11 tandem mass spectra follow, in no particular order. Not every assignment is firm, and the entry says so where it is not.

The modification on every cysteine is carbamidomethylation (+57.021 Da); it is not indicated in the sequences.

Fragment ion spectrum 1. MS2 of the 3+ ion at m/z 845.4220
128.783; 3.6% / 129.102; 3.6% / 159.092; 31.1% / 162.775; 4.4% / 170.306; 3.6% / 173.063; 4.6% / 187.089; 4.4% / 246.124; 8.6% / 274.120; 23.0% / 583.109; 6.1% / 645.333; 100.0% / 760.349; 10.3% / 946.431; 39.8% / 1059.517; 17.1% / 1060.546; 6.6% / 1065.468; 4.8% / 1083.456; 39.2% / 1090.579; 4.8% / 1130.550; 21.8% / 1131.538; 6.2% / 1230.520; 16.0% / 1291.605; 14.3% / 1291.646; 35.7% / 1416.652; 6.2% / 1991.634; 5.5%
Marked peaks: imm W = 159.09; y6 = 645.33; y7 = 760.35; y8 = 946.43; y9 = 1059.52; y10 = 1130.55; b11 = 1291.61
Proposed peptides:
1. AEQTAYKLEQEIALWDPSTNAR (prob. 90%)
Monoisotopic mass: 2533.2449 Da | Mass error: -0.3 ppm | From protein: U1 small nuclear ribonucleoprotein 70 kDa (LOC113508865, A0A7E5X5P6) | Order not shown by the fragments: A1-E11, P17-R22

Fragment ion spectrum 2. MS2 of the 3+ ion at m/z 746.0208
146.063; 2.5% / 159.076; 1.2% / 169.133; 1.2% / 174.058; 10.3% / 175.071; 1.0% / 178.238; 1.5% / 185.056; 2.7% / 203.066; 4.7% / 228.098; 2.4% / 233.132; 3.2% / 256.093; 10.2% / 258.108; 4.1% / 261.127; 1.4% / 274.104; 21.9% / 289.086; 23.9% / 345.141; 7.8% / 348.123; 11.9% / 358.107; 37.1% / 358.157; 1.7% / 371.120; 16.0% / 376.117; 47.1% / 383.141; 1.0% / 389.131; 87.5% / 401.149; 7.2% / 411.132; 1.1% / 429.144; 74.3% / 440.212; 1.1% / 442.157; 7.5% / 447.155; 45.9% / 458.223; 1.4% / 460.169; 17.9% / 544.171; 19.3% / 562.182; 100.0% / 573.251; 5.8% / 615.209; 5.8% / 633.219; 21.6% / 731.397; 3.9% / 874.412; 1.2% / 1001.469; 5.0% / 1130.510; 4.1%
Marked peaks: a2 = 233.13; b2 = 261.13; y14(2+) = 874.41; y8 = 1001.47; y9 = 1130.51
Proposed peptides:
1. M[Oxidation]LDILEDFLEGEGYKYER (prob. 60%)
2. something else (prob. 40%)

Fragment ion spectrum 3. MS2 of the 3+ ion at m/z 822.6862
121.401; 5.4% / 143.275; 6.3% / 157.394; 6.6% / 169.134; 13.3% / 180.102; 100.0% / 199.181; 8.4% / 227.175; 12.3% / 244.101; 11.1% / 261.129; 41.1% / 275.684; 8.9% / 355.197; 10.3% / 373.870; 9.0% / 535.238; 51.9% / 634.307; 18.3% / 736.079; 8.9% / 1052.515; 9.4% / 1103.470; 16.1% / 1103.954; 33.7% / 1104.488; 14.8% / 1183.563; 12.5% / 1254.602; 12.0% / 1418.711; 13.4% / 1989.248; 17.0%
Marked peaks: b2 = 261.13; y5 = 535.24; y6 = 634.31; y10 = 1052.52; y20(2+) = 1103.47; y11 = 1183.56; y12 = 1254.60
Proposed peptides:
1. LM[Oxidation]YGDSCMTHAMVFTAVGTDDK (prob. 90%)
Monoisotopic mass: 2465.0371 Da | Mass error: -0.1 ppm | From protein: Bleomycin hydrolase (LOC113502864, A0A7E5WI75) | Order not shown by the fragments: L1-M2, Y3-H10, V13-A16, G18-K22

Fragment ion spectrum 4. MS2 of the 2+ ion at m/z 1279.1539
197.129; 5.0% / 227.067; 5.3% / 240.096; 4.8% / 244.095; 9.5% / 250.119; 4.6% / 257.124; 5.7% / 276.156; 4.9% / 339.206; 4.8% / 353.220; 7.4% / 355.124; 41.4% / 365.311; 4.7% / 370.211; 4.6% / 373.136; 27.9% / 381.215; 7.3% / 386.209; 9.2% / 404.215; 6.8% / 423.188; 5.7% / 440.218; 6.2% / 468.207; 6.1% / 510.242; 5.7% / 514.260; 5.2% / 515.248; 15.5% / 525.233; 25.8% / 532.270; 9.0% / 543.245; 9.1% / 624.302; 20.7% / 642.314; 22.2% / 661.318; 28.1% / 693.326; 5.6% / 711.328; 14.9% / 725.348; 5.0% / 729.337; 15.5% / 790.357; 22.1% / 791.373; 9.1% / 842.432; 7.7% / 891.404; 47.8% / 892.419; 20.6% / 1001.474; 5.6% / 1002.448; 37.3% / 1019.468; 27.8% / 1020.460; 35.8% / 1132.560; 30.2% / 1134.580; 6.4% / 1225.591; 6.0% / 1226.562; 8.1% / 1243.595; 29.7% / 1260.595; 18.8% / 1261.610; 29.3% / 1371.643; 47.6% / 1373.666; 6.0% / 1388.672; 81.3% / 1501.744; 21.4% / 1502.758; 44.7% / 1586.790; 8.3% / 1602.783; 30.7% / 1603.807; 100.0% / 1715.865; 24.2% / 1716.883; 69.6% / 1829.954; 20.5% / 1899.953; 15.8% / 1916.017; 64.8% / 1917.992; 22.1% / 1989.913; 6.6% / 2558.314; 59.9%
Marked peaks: b2-H2O = 227.07; internal DQ = 244.10; internal QQ = 257.12; y2 = 276.16; b3-H2O = 355.12; internal LQQ = 370.21; b3 = 373.14; y3-H2O = 386.21; y3 = 404.22; b4-H2O = 468.21; y4-H2O = 514.26; y4-NH3 = 515.25; b5-H2O = 525.23; y4 = 532.27; b5 = 543.25; b6-H2O = 624.30; b6 = 642.31; y5 = 661.32; b7-H2O = 711.33; b7 = 729.34; y6 = 790.36; b8 = 842.43; y7 = 891.40; y8-NH3 = 1002.45; y8 = 1019.47; y9 = 1132.56; y10-NH3 = 1243.60; y10 = 1260.60; y11-NH3 = 1371.64; y11 = 1388.67; y12 = 1501.74; y13 = 1602.78; y14 = 1715.87; y16 = 1916.02
Proposed peptides:
1. EDQLGVSLLTLQQLQTEEQQEK (prob. 99%)
Monoisotopic mass: 2556.2919 Da | Mass error: +0.5 ppm | From protein: General transcription and DNA repair factor IIH helicase subunit XPD (LOC113493797, A0A7E5VH90) | Order not shown by the fragments: E1-Q3, L4-G5, E21-K22

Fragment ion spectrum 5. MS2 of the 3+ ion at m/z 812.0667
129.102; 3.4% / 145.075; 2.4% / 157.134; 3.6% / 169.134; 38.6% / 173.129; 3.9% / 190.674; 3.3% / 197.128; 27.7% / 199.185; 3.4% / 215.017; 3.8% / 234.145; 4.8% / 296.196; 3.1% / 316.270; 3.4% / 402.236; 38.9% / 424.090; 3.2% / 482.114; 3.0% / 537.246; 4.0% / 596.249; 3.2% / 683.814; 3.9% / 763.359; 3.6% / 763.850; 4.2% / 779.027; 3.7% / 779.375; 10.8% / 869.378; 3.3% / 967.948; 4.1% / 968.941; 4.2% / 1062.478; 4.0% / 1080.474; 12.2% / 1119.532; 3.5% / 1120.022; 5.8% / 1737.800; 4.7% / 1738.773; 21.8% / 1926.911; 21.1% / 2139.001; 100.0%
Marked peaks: y1-H2O = 129.10; a2 = 169.13; b2 = 197.13; y2 = 234.15; b3 = 296.20; y4 = 402.24; y18(2+) = 1119.53; y15 = 1926.91; y17 = 2139.00
Proposed peptides:
1. VPVPDERFDYLCEFHKPASK (prob. 90%)
Monoisotopic mass: 2433.1787 Da | Mass error: -0.2 ppm | Order not shown by the fragments: V1-P2, P4-D5, E6-K16, P17-A18, S19-K20

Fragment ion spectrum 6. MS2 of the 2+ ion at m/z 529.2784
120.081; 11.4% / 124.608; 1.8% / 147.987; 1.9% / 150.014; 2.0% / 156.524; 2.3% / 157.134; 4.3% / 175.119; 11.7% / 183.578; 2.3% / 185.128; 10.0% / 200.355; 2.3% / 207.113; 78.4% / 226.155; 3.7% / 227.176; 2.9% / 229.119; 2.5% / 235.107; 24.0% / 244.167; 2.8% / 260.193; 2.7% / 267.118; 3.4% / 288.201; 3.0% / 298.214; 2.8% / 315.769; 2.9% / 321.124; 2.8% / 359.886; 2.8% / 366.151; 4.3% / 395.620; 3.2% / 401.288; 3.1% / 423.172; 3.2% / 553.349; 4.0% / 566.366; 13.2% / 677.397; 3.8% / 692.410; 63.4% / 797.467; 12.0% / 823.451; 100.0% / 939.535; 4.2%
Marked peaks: imm F = 120.08; y1 = 175.12; a2 = 207.11; internal LL = 227.18; b2 = 235.11; y2 = 288.20; b3 = 366.15; y3 = 401.29; internal MYQ = 423.17; y5 = 692.41; y6 = 823.45
Proposed peptides:
1. SFMYQLLR (prob. 98%)
Monoisotopic mass: 1056.5426 Da | Mass error: -0.4 ppm | Order not shown by the fragments: S1-F2, Y4-Q5

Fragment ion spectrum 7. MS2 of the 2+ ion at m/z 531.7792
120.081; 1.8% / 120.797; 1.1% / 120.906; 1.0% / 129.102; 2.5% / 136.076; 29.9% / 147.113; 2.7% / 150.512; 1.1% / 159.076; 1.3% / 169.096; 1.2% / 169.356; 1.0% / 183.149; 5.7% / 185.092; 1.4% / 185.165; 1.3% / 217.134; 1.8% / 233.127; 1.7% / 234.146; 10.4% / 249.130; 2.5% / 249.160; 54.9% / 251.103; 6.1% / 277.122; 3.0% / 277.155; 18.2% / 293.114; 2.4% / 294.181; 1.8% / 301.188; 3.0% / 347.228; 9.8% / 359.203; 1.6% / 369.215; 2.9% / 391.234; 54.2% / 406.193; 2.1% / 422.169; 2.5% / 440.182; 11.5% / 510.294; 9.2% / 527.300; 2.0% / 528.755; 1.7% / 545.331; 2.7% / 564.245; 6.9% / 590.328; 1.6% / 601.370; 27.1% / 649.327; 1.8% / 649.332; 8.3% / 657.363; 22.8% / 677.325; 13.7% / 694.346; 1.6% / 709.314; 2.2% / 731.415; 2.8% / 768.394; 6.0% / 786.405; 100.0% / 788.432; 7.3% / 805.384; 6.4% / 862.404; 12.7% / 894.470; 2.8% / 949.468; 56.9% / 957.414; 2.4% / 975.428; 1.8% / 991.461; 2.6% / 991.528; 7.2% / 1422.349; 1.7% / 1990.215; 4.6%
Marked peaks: imm F = 120.08; y1-H2O = 129.10; imm Y = 136.08; y1 = 147.11; y2 = 234.15; a2 = 249.16; b2 = 277.16; internal YE = 293.11; y3 = 347.23; b3 = 406.19; internal YEF-H2O = 422.17; internal YEF = 440.18; y4 = 510.29; y5 = 657.36; y6-H2O = 768.39; y6 = 786.41; y7 = 949.47
Proposed peptides:
1. LYEFYISK (prob. 99%)
Monoisotopic mass: 1061.5433 Da | Mass error: +0.5 ppm | Order not shown by the fragments: none

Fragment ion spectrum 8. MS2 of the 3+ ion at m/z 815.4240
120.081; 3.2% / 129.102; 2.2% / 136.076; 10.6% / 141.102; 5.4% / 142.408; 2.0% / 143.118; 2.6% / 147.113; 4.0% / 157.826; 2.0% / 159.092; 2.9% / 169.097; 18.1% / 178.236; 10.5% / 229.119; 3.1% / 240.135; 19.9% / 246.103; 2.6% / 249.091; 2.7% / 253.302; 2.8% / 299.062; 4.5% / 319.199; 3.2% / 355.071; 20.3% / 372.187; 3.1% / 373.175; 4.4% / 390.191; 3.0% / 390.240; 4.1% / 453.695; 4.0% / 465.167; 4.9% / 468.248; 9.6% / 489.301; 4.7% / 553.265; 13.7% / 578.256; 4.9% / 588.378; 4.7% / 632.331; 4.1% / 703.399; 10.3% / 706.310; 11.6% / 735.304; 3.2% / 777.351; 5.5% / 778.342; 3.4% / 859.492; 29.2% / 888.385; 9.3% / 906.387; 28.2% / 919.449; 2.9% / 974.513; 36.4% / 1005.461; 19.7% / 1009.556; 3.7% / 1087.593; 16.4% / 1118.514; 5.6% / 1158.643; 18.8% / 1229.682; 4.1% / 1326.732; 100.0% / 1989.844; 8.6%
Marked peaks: y1-H2O = 129.10; internal PA-CO = 141.10; y1 = 147.11; internal PA = 169.10; internal DI = 229.12; internal PAA = 240.14; b2 = 249.09; y3 = 319.20; y4 = 390.24; b4 = 465.17; internal PAALD = 468.25; y5 = 489.30; b5 = 578.26; y6 = 588.38; y7 = 703.40; b6 = 706.31; b7 = 777.35; y9 = 859.49; b8-H2O = 888.39; b8 = 906.39; y10 = 974.51; b9 = 1005.46; y11 = 1087.59; y12 = 1158.64; y13 = 1229.68; y14 = 1326.73
Proposed peptides:
1. TM[Oxidation]TDIQAEVLPAALDGVDVVATAK (prob. 99%)
Monoisotopic mass: 2443.2516 Da | Mass error: -0.6 ppm | From protein: ATP-dependent RNA helicase (LOC113496756, A0A7E5VU63) | Order not shown by the fragments: T1-M2, T3-D4, G16-V17, T22-A23

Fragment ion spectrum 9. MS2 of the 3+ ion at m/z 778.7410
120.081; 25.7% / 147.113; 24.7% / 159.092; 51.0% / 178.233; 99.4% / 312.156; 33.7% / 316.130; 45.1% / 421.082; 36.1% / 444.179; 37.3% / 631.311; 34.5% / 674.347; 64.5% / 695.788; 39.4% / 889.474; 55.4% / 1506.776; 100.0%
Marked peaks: y1 = 147.11; imm W = 159.09; b2 = 316.13; b3 = 444.18; y6 = 674.35; y16(2+) = 889.47; y13 = 1506.78
Proposed peptides:
1. WEQLTGLPLTDRIHPDSEVK (prob. 90%)
Monoisotopic mass: 2333.2016 Da | Mass error: -0.2 ppm | From protein: Translation initiation factor eIF2B subunit gamma (LOC113502516, A0A7E5WIE9) | Order not shown by the fragments: W1-E2, T5-L7, P8-H14, P15-V19

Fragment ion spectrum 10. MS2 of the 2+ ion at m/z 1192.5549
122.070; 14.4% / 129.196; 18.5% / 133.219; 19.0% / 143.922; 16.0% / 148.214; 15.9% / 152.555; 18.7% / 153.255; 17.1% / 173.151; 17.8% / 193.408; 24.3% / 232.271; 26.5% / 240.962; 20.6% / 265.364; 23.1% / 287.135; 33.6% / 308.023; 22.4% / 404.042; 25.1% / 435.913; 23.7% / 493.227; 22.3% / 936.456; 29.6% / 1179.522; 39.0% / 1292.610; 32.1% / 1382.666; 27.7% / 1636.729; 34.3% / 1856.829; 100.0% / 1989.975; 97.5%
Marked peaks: b3 = 287.14; y8 = 936.46; y10 = 1179.52; y11 = 1292.61; y14 = 1636.73; y16 = 1856.83
Proposed peptides:
1. ANTLQGYSEQIENSATEMLER (prob. 90%)
Monoisotopic mass: 2383.0962 Da | Mass error: -0.4 ppm | From protein: Talin-1 isoform X1 (LOC113499982, A0A7E5W6Y1) | Order not shown by the fragments: A1-T3, L4-Q5, G6-Y7, S8-Q10, E12-N13, S14-R21

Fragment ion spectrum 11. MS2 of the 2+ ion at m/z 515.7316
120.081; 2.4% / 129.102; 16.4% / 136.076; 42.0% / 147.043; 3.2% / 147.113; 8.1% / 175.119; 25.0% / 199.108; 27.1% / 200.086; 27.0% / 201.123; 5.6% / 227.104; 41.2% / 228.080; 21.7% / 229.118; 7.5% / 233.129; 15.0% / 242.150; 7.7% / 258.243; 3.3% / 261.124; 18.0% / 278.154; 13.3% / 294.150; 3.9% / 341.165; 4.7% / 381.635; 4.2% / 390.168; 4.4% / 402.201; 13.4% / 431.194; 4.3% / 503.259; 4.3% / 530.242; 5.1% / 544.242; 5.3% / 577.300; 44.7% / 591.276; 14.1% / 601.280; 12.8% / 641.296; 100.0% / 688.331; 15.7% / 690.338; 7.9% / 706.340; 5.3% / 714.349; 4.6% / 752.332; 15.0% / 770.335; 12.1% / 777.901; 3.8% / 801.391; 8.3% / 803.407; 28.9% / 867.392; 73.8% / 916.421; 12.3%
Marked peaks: y1-H2O = 129.10; imm Y = 136.08; y1 = 147.11; internal PE-CO = 199.11; internal PE = 227.10; a2 = 233.13; b2 = 261.12; y2 = 294.15; b3 = 390.17; y4 = 544.24; y5-CH4SO = 577.30; y5 = 641.30; y6-CH4SO = 706.34; y6-H2O = 752.33; y6 = 770.34; y7 = 867.39
Proposed peptides:
1. YPEPSYM[Oxidation]K (prob. 99%)
Monoisotopic mass: 1029.4477 Da | Mass error: +0.9 ppm | From protein: Uncharacterized protein LOC113496197 (LOC113496197, A0A7E5VS14) | Order not shown by the fragments: S5-Y6

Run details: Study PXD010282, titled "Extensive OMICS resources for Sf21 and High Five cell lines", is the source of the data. Species in the dataset: Spodoptera frugiperda and Trichoplusia ni. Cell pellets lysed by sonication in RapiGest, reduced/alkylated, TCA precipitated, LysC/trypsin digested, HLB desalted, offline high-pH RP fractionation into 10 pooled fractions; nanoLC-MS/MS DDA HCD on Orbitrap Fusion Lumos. Protein cleavage by trypsin. Multiply charged fragments may be listed at their singly charged m/z, since the data were charge-deconvoluted.